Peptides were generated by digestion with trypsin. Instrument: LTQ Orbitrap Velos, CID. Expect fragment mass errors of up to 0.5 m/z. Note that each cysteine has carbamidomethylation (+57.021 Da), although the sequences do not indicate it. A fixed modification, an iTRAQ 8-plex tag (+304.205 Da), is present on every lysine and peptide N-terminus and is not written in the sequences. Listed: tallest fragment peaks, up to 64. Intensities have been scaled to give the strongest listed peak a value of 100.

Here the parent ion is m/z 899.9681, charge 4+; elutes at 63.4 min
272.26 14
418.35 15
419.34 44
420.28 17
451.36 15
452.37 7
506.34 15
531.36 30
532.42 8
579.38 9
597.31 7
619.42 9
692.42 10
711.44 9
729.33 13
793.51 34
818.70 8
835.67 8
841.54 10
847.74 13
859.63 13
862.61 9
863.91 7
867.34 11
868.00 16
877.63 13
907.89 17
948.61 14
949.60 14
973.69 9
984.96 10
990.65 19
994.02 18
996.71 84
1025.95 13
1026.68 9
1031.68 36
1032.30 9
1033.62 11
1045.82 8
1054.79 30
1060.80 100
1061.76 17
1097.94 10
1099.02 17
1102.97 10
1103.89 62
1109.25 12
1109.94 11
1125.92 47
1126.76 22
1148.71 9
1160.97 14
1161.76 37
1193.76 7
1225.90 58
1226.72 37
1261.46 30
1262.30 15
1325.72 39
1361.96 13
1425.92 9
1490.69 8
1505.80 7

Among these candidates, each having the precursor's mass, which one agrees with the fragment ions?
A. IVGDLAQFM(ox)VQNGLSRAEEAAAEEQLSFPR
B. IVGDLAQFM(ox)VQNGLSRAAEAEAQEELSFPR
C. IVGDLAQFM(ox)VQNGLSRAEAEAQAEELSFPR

C; IVGDLAQFM(ox)VQNGLSRAEAEAQAEELSFPR.

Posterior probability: 0.90
Peaks accounted for: 272.26 [y2+], 419.34 [y3+], 506.34 [y4+], 619.42 [y5+], 877.63 [y7+], 948.61 [y8+], 692.42 [y19+++], 418.35 [b1+], 1148.71 [b8+], 1025.95 [b16++], 1125.92 [b18++], 1160.97 [b19++], 1225.90 [b20++], 1261.46 [b21++], 1505.80 [b11-NH3+], 973.69 [a7+], 1060.80 [y29+++ or b17++], 420.28 [y3+ iso1]